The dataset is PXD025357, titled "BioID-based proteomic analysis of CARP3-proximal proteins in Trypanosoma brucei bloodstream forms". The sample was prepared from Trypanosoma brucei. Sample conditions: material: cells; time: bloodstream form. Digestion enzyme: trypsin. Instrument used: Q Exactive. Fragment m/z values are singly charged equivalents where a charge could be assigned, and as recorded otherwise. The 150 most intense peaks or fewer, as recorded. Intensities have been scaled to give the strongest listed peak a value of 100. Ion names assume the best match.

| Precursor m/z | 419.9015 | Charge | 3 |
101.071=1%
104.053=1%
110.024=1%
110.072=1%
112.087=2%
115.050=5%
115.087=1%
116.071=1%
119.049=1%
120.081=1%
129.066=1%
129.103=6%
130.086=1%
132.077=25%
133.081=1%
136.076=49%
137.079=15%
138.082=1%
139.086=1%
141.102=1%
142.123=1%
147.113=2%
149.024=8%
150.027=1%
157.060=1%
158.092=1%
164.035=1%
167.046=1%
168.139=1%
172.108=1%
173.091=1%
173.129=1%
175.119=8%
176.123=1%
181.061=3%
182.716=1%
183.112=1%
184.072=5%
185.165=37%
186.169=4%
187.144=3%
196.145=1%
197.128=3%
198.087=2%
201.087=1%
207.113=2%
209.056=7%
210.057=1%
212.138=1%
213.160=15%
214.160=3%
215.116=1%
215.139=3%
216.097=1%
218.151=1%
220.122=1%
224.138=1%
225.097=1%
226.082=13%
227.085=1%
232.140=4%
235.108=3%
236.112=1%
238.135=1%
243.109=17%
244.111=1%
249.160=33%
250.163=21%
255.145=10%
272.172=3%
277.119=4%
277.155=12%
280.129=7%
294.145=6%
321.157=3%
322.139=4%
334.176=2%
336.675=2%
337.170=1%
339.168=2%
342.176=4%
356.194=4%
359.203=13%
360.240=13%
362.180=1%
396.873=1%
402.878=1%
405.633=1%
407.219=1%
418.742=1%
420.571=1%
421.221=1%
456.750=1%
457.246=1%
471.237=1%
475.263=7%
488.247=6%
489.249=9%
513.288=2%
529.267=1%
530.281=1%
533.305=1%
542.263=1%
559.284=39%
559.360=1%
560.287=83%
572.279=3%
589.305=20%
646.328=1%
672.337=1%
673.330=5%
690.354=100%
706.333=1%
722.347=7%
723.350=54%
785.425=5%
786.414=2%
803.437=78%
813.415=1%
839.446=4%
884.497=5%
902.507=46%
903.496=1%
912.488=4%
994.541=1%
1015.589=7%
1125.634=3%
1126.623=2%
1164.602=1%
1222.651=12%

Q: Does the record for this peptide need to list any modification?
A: No, there is none to report.

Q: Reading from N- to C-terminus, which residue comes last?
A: That is arginine (R).

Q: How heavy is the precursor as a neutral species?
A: The value is 1256.683 Da, the product of (m/z − 1.00728) and 3.

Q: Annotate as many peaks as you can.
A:
- 175.119: y1 +R
- 232.140: y2 +G
- 360.240: y3 +K
- 475.263: y4 +D
- 238.135: y4²⁺
- 589.305: y5 +N
- 690.354: y6 +T
- 803.437: y7 +I
- 902.507: y8 +V
- 1015.589: y9 +I
- 243.109: b2 +NQ
- 356.194: b3 +I
- 158.092: y1-NH3
- 172.108: y3-NH3²⁺
- 572.279: y5-NH3
- 672.337: y6-H2O
- 673.330: y6-NH3
- 336.675: y6-H2O²⁺
- 337.170: y6-NH3²⁺
- 785.425: y7-H2O
- 786.414: y7-NH3
- 884.497: y8-H2O
- 1125.634: y10-H2O
- 1126.623: y10-NH3
- 225.097: b2-H2O
- 226.082: b2-NH3
- 339.168: b3-NH3
- 215.116: a2
- 185.165: IV-CO internal
- 187.144: IT-CO internal
- 197.128: IT-H2O internal
- 198.087: TN-H2O internal
- 213.160: IV internal
- 215.139: IT internal
- 216.097: TN internal
- 101.071: immonium Q
- 112.087: immonium R-NH3
- 176.123: y1+i
- 186.169: IV-CO internal+i
- 227.085: b2-NH3+i
- 244.111: b2+i

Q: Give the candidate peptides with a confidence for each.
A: NQIVITNDKGR - 0.99

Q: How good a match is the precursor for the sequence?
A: Calculated m/z 419.9018 implies an error of -0.8 ppm.

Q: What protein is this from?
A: Heat shock 70 kDa protein 4 (P11145), residues 502 to 512; the same sequence is also encoded elsewhere (other genes: 1).

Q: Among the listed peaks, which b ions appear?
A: b2 and b3.